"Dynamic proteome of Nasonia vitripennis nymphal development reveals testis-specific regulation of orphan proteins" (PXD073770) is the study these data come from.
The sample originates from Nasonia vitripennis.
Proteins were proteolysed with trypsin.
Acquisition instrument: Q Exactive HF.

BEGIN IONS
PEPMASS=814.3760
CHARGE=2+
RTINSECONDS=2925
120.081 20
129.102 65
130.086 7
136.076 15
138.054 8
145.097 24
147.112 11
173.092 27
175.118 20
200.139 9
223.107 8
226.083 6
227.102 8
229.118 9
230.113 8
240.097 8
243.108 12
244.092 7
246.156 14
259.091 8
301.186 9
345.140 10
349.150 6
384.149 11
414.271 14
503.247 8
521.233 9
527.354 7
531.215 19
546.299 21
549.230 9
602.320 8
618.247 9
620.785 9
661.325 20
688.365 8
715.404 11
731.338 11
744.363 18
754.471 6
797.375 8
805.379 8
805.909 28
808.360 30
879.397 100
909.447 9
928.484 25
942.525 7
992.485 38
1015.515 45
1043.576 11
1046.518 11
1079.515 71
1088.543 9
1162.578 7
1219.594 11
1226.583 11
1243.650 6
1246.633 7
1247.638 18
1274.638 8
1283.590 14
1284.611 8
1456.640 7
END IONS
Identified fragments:
- 120.081: imm(F)
- 145.097: a2
- 173.092: b2
- 175.118: y1
- 230.113: b3
- 244.092: int(AGD)
- 246.156: y2
- 345.140: b4
- 384.149: b5-H2O
- 521.233: a6
- 531.215: b6-H2O
- 546.299: y5
- 549.230: b6
- 618.247: b7-H2O
- 661.325: y6
- 731.338: b8-H2O
- 744.363: y7-CH4SO
- 808.360: y7
- 879.397: y8
- 928.484: y9-CH4SO
- 992.485: y9
- 1015.515: y10-CH4SO
- 1079.515: y10
- 1162.578: y11-CH4SO
- 1226.583: y11
Top hit: TAGDGFSIAM[Oxidation]DNSVAR
Match confidence: confident
Lower-ranked matches: none
Chemical formula: C66H106N20O26S; Intensity explained: 57%; Bond coverage: 12 of 15; Observed mass: 1626.737 Da; Stretches of unproven order: T1-A2, N12-V14